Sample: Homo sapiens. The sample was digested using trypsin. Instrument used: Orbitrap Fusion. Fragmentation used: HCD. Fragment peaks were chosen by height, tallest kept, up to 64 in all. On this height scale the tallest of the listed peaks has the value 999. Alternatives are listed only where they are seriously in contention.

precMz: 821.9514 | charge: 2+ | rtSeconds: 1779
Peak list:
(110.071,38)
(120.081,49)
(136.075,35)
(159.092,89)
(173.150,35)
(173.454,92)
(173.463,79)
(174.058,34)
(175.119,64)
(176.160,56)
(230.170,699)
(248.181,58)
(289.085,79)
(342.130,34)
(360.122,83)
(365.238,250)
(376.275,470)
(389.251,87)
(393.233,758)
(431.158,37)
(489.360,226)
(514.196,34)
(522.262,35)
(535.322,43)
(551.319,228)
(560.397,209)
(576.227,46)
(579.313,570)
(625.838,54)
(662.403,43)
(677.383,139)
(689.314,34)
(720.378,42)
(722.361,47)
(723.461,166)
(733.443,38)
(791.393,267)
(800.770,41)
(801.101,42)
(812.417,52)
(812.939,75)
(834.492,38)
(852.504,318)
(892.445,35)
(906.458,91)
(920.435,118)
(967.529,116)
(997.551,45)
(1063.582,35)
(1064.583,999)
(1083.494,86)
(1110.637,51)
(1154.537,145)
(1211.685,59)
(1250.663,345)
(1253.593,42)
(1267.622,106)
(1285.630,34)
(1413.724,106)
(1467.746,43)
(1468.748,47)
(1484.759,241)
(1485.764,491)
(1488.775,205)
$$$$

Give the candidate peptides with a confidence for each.
1) [TMT6plex]-YWPDEYALK[TMT6plex] 99%

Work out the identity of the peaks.
136.075,Y immonium
159.092,W immonium
230.170,intact tag
342.130,int. PDE
365.238,a1
376.275,y1
393.233,b1
489.360,y2
551.319,a2
560.397,y3
576.227,int. PDEYA
579.313,b2
625.838,y8^2
689.314,int. PDEYAL
723.461,y4
791.393,b4
812.939,precursor-18^2
834.492,y5-18
852.504,y5
892.445,a5
920.435,b5
967.529,y6
1064.583,y7
1083.494,b6
1154.537,b7
1250.663,y8
1267.622,b8
Further peaks fit a co-eluting peptide: [TMT6plex]-TYPEWHVATEPVATWQNIQAAGTQK[TMT6plex] (4+), giving y4 662.403, b4 720.378, y5 733.443, b5 906.458